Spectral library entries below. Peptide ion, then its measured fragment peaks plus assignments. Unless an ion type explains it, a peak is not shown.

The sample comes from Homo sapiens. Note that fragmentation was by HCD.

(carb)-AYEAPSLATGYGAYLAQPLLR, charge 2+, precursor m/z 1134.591
136.076 / 84 imm Y
175.119 / 91 y1
207.113 / 21 internal-AY-CO
211.145 / 19 internal-PL
235.109 / 22 internal-AY
278.114 / 71 b2
288.204 / 25 y2
293.114 / 58 internal-YE
364.149 / 33 internal-YEA
369.214 / 21 internal-APSL
407.156 / 100 b3
478.193 / 46 b4
498.339 / 62 y4
697.435 / 32 y6
810.522 / 24 y7
922.500 / 22 y18-H2O++
1101.640 / 67 y10
1321.728 / 63 y12
1422.774 / 43 y13
1423.773 / 71 y13 M+1
1493.819 / 45 y14
1494.818 / 69 y14 M+1
1790.981 / 38 y17
Est. probability: 99%